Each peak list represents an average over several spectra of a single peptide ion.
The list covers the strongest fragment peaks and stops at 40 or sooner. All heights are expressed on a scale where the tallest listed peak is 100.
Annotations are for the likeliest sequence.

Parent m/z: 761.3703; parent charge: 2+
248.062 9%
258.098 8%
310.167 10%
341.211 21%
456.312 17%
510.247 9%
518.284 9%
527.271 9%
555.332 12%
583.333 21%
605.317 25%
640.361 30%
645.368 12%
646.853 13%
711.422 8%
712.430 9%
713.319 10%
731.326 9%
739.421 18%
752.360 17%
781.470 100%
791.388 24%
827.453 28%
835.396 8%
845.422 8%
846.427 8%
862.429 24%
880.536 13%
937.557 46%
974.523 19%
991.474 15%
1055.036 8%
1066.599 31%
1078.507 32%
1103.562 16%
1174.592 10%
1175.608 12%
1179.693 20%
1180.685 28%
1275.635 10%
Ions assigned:
y4: 518.284
y5: 605.317
b7-H2O: 713.319
b7: 731.326
prec-H2O 2+: 752.360
y6: 791.388
y7-NH3: 845.422
y7-NH3 M+1: 846.427
y7: 862.429
y8: 991.474
y9: 1078.507
Top hit: GLSWSEAWSITER
Confidence: 99%
Other candidates: none close
Mods: none | Formula: C68H100N18O22 | Order taken from the database: G1-W4, I10-R13

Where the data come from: Species of origin: Zea mays. Which fragmentation method? CID.